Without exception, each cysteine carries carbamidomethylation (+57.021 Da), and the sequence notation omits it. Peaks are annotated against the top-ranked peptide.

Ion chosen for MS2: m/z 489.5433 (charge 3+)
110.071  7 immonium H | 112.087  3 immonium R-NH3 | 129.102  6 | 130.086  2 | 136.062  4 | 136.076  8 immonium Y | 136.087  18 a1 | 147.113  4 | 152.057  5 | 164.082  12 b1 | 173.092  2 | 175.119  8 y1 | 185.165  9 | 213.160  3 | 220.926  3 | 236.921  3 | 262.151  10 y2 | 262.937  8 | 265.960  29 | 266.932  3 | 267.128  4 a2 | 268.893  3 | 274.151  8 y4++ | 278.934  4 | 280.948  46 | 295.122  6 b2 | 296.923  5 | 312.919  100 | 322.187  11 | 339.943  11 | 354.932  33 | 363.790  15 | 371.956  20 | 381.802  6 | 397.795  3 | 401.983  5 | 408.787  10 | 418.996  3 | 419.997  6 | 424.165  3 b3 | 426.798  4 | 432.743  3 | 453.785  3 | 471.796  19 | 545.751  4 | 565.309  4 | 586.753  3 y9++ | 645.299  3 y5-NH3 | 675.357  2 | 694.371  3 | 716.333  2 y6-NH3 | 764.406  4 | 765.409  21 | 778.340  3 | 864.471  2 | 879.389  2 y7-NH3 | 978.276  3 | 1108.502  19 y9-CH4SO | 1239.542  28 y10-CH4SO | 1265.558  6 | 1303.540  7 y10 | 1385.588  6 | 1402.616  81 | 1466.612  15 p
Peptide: (+26)-HMEM(ox)YADRESR
Estimated confidence: possible
Measured neutral mass: 1465.608 Da

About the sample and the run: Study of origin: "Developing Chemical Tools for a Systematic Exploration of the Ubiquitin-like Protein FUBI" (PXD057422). This sample is of Homo sapiens origin. Experimental condition: strain: HEK293T; material: cell lysate pulldown; extract: neutravidin affinity pulldown. The enzyme used for digestion was trypsin. Which instrument? Orbitrap Exploris 480. Peaks come from MaxQuant's processed lists, in which most multiply charged fragments are given as 1+.